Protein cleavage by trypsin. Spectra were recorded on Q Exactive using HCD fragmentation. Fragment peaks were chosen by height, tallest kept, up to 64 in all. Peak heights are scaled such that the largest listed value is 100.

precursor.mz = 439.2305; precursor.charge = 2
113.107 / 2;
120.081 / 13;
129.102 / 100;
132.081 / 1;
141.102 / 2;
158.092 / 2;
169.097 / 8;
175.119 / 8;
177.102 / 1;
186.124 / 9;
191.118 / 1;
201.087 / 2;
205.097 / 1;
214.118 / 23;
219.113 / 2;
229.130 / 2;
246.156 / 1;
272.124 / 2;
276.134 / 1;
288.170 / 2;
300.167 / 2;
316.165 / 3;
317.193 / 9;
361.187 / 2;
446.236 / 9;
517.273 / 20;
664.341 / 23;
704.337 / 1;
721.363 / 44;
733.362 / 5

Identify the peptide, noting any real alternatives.
1) [Carbamidomethyl]-VGFAEAAR (highly likely, 85%)

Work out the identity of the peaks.
175.119 y1; 246.156 y2; 317.193 y3; 446.236 y4; 517.273 y5; 664.341 y6; 721.363 y7; 214.118 b2; 361.187 b3; 158.092 y1-NH3; 229.130 y2-NH3; 300.167 y3-NH3; 704.337 y7-NH3; 129.102 a1; 186.124 a2; 177.102 int GF-CO; 191.118 int FA-CO; 201.087 int AE; 205.097 int GF; 219.113 int FA; 272.124 int AEA; 276.134 int GFA; 120.081 immonium F

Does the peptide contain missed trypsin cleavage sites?
No.

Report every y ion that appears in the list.
y1, y2, y3, y4, y5, y6 and y7.